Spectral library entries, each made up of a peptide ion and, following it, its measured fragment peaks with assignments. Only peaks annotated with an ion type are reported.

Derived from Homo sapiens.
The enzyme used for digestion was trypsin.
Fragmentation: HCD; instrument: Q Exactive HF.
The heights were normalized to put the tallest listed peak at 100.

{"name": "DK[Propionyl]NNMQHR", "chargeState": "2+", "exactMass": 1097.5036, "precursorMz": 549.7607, "peak_list": [[88.040,12,"a1"],[110.072,6,"H immonium"],[112.088,7,"R-NH3 immonium"],[157.109,5,"y1-H2O"],[175.120,50,"y1"],[272.163,4,"a2"],[282.147,6,"b2-H2O"],[283.130,11,"b2-NH3"],[299.173,6,"int(K[Propionyl]N)"],[300.156,34,"b2"],[312.179,39,"y2"],[400.189,5,"y6(2+)"],[414.199,11,"b3"],[423.214,5,"y3-NH3"],[440.237,29,"y3"],[483.729,9,"y7-NH3(2+)"],[492.248,18,"y7(2+)"],[528.244,8,"b4"],[540.757,4,"precursor-H2O(2+)"],[541.247,21,"precursor-NH3(2+)"],[571.279,23,"y4"],[659.281,6,"b5"],[668.295,7,"y5-NH3"],[685.322,39,"y5"],[782.340,21,"y6-NH3"],[799.365,100,"y6"]]}
Conf.: 0.90

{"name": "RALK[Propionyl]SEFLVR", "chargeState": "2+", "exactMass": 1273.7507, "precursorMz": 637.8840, "peak_list": [[102.056,5,"E immonium"],[112.088,6,"R-NH3 immonium"],[120.081,12,"F immonium"],[157.109,9,"y1-H2O"],[158.093,6,"y1-NH3"],[175.120,59,"y1"],[257.162,13,"y2-NH3"],[362.212,3,"b6-H2O(2+)"],[501.296,3,"b8(2+)"],[525.352,3,"b4"],[534.341,15,"y4"],[628.876,9,"precursor-H2O(2+)"],[629.373,100,"precursor-NH3(2+)"],[724.401,4,"b6-NH3"],[741.432,21,"b6"],[750.422,6,"y6"],[888.495,17,"b7"],[934.532,7,"y7"],[973.581,6,"a8"],[984.552,4,"b8-NH3"],[1001.582,19,"b8"],[1047.623,8,"y8"],[1072.655,12,"a9"],[1100.649,23,"b9"],[1118.661,16,"y9"]]}
Conf.: 0.90

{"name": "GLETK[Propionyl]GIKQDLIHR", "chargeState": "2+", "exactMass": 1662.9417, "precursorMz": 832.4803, "peak_list": [[143.118,17,"a2"],[171.113,16,"b2"],[175.120,57,"y1"],[286.177,6,"int(TK[Propionyl])"],[300.155,11,"b3"],[312.179,26,"y2"],[343.200,7,"int(TK[Propionyl]G)"],[355.236,6,"int(K[Propionyl]GI)"],[383.194,8,"b4-H2O"],[401.207,9,"b4"],[425.265,14,"y3"],[538.348,42,"y4"],[540.328,7,"y9(2+)"],[567.318,12,"b5-H2O"],[585.330,6,"b5"],[624.340,9,"b6-H2O"],[632.385,25,"y10(2+)"],[642.343,12,"b6"],[653.378,17,"y5"],[682.906,51,"y11(2+)"],[737.424,9,"b7-H2O"],[738.426,10,"y12-H2O(2+)"],[738.928,10,"y12-NH3(2+)"],[747.429,28,"y12(2+)"],[755.433,9,"b7"],[781.433,33,"y6"],[823.482,27,"precursor-H2O(2+)"],[823.971,35,"precursor-NH3(2+)"],[909.531,61,"y7"],[1022.608,17,"y8"],[1062.618,6,"y9-NH3"],[1079.637,100,"y9"],[1126.614,17,"b10"],[1263.776,19,"y10"],[1352.794,8,"b12"],[1364.818,9,"y11"],[1365.814,10,"y11+i"],[1489.861,15,"b13"],[1493.853,5,"y12"]]}
Conf.: 0.90

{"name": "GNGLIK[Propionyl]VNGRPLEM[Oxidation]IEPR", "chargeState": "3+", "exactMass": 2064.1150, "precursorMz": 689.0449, "peak_list": [[155.045,8,"b2-NH3"],[172.072,20,"b2"],[175.119,17,"y1"],[211.083,12,"b3-H2O"],[212.067,6,"b3-NH3"],[229.094,37,"b3"],[255.145,7,"y2-NH3"],[272.172,71,"y2"],[298.212,8,"int(IK[Propionyl])"],[314.182,15,"a4"],[324.168,6,"b4-H2O"],[325.151,20,"b4-NH3"],[342.178,15,"b4"],[438.235,6,"b5-NH3"],[575.325,9,"y10-CH4SO(2+)"],[607.326,12,"y10(2+)"],[632.344,25,"y11-CH4SO(2+)"],[664.344,53,"y11(2+)"],[681.880,39,"y12-CH4SO(2+)"],[713.879,71,"y12(2+)"],[773.940,78,"y13-CH4SO(2+)"],[805.940,100,"y13(2+)"],[830.483,64,"y14-CH4SO(2+)"],[862.482,80,"y14(2+)"],[887.028,7,"y15-CH4SO(2+)"],[915.540,13,"y16-CH4SO(2+)"],[916.038,16,"y16-CH4SO(2+)+i"],[919.020,6,"y15(2+)"],[936.517,10,"y8-CH4SO"],[947.539,16,"y16(2+)"],[1000.515,11,"y8"]]}
Conf.: 0.90